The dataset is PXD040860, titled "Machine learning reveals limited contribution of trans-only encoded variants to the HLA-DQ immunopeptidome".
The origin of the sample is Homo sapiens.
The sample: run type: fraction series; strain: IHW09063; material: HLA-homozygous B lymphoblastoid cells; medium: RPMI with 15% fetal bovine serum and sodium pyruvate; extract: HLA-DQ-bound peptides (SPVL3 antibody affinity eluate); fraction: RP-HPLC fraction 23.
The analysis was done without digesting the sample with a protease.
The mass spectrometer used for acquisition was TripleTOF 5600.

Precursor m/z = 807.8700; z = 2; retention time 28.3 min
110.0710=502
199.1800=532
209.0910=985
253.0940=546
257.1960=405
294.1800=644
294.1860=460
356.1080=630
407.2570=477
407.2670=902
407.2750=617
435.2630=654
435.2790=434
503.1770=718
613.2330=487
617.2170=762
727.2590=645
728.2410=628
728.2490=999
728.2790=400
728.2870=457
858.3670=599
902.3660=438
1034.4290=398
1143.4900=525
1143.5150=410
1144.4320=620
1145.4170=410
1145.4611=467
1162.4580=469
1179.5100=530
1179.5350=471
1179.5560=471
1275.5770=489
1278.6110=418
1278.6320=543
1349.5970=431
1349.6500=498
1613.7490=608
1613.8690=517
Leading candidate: EPIIQNFCHDVADN - weak
Neutral mass: 1613.725 Da
Ion assignments: y9 1034.4290; y10 +Q 1162.4580; y11 +I 1275.5770; y8-H2O 902.3660; y10-H2O 1144.4320; y10-NH3 1145.4170; b2-H2O 209.0910; b4-H2O 435.2630; b10-H2O 1179.5350; b11-H2O 1278.6110; b12-H2O 1349.6500; CHD internal 356.1080; FCHD internal 503.1770; imm H 110.0710